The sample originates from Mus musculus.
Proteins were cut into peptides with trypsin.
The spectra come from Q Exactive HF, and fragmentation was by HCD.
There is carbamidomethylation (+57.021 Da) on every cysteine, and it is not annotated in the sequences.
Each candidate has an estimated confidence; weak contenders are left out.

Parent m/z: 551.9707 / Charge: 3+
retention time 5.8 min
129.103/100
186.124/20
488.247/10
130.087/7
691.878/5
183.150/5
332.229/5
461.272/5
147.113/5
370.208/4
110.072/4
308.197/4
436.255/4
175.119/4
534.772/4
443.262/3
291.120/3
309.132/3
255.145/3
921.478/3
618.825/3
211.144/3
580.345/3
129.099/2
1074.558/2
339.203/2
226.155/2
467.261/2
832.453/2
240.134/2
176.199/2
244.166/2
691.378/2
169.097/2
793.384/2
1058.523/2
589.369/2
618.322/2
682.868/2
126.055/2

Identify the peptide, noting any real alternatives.
SGKPPLQNNEKEGKK
Estimated probability: 99%

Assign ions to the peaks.
129.103 -> y1-H2O; 130.087 -> y1-NH3; 147.113 -> y1; 255.145 -> b3-H2O; 332.229 -> y3; 370.208 -> b4; 443.262 -> y4-H2O; 461.272 -> y4; 467.261 -> b5; 580.345 -> b6; 589.369 -> y5; 682.868 -> y12-NH3++; 691.378 -> y12++; 832.453 -> y7; 1074.558 -> y9

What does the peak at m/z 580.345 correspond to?
The ion at m/z 580.345 is b6, corresponding to the first 6 residues (SGKPPL), charge 1+.